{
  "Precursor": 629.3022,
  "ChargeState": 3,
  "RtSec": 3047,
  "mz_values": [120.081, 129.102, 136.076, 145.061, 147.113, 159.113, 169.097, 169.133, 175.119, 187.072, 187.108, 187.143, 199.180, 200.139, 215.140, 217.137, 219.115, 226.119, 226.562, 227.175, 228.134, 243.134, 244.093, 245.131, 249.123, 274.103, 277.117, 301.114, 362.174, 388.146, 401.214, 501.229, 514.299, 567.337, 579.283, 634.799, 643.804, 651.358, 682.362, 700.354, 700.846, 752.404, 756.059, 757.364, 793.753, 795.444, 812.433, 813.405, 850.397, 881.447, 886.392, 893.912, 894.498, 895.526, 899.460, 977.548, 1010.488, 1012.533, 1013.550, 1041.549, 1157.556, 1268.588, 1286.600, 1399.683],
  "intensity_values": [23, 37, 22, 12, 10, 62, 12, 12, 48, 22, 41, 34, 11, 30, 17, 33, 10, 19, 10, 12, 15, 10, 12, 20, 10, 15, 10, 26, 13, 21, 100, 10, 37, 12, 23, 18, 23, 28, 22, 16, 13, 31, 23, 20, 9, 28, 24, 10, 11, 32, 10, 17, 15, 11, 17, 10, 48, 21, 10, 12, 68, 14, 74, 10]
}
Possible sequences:
#1 VSGENIEFEETHLPER (near certain)
Modifications: none; Precursor error: -0.3 ppm; Bonds covered: 13 of 15; Protein match: Family 4 glycosyl hydrolase, alpha-galactosidase/6-phospho-beta-glucosidase (Ferpe_1714, H9UE27); Residues: 392-407; Organism: Fervidobacterium pennivorans; Cleavage: one end was not made by the enzyme; Order not shown by the fragments: G3-E4, P14-E15
Matched peaks: 120.08 imm(F) | 145.06 internal SG | 159.11 a2 | 169.10 b2-18 | 175.12 y1 | 187.07 internal GE | 187.11 b2 | 200.14 internal NI-28 | 215.14 internal IE-28 | 226.12 b3-18 | 228.13 internal NI | 243.13 internal IE | 244.09 internal EN | 249.12 internal EF-28 | 274.10 internal SGE | 277.12 internal EF | 301.11 internal GEN | 388.15 internal SGEN | 401.21 y3 | 514.30 y4 | 579.28 y9(2+) | 634.80 y10-18(2+) | 643.80 y10(2+) | 651.36 y5 | 752.40 y6 | 757.36 y12(2+) | 850.40 y14(2+) | 881.45 y7 | 893.91 y15(2+) | 1010.49 y8 | 1157.56 y9 | 1268.59 y10-18 | 1286.60 y10 | 1399.68 y11

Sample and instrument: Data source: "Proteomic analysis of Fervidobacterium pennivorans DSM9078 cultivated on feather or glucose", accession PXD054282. The sample is from Fervidobacterium pennivorans DSM 9078. Sample details: strain: DSM 9078; genome: CP003260. Enzyme used for proteolysis: trypsin. MS instrument: Orbitrap Exploris 480.